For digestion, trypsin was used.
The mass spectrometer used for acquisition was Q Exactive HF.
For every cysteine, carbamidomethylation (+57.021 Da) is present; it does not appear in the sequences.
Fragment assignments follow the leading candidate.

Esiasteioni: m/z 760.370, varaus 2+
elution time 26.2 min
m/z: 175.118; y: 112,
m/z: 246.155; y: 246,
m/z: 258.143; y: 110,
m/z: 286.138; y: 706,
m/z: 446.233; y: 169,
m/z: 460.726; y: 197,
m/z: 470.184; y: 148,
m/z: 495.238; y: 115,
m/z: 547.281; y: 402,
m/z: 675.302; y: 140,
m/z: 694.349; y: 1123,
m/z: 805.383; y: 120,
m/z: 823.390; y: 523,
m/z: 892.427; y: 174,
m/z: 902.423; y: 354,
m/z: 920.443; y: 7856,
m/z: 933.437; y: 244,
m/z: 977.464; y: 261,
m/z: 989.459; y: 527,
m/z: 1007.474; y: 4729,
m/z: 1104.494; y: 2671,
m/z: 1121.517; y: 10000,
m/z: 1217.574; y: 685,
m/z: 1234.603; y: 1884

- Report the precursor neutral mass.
  1518.725 Da, i.e. (m/z − 1.00728) × 2.

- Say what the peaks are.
  175.12 is y(1); 246.16 is y(2); 446.23 is y(4); 547.28 is y(5); 694.35 is y(6); 823.39 is y(7); 920.44 is y(8); 460.73 is y(8)^2+; 1007.47 is y(9); 1121.52 is y(10); 1234.60 is y(11); 286.14 is b(3); 805.38 is y(7)-H2O; 989.46 is y(9)-H2O; 495.24 is y(9)-H2O^2+; 1104.49 is y(10)-NH3; 1217.57 is y(11)-NH3; 258.14 is a(3)

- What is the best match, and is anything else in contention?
  GDIINSPEFTAEAR (99%)

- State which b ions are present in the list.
  b3.

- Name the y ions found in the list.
  y1, y2, y4, y5, y6, y7, y8, y9, y10 and y11.